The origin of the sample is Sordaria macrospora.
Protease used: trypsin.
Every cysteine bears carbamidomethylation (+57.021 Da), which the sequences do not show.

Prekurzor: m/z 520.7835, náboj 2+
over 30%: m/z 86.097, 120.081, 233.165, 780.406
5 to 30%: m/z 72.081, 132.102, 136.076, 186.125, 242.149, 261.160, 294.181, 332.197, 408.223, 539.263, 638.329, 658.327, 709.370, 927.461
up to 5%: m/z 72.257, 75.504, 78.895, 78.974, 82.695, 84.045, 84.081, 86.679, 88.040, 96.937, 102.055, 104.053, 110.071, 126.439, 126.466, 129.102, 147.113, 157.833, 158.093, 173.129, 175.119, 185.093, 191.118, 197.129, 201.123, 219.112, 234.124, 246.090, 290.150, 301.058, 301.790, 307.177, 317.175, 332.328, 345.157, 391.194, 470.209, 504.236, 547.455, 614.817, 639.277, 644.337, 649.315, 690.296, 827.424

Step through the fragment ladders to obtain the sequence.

Precursor m/z 520.7835, charge 2+, neutral mass 1039.552 Da.

Stepping through the y ions from the C-terminus, beginning from water plus a proton (19.018):
y1 147.113: +128.095 = K
y2 294.181: +147.068 = F
y3 408.223: +114.042 = N
y4 539.263: +131.040 = M
y5 638.329: +99.066 = V
y6 709.370: +71.041 = A
y7 780.406: +71.036 = A
From the last y ion to the whole peptide (MH+): 260.15 = a gap that could be F + L/I

Take a proton (1.007) as the start and read the b series from the N-terminus:
b2 261.160: +260.153 = a gap that could be F + L/I
b3 332.197: +71.037 = A

These singly charged ions give only part of the sequence: [260.153 Da]AAVMNFK.

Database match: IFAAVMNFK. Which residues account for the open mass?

Gap 260.153 -> IF (260.152)
Its calculated mass is 1039.552 Da, and the precursor gives 1039.552.

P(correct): 99%
Assignments:
m/z 147.113: y1+
m/z 294.181: y2+
m/z 408.223: y3+
m/z 539.263: y4+
m/z 638.329: y5+
m/z 709.370: y6+
m/z 780.406: y7+
m/z 261.160: b2+
m/z 332.197: b3+
m/z 129.102: y1-H2O+
m/z 391.194: y3-NH3+
m/z 233.165: a2+
m/z 191.118: internal FA-CO
m/z 219.112: internal FA
m/z 242.149: internal AAV
m/z 246.090: internal MN
m/z 290.150: internal FAA
m/z 345.157: internal VMN
m/z 72.081: imm(V)
m/z 84.081: imm(K-NH3)
m/z 86.097: imm(L/I)
m/z 104.053: imm(M)
m/z 120.081: imm(F)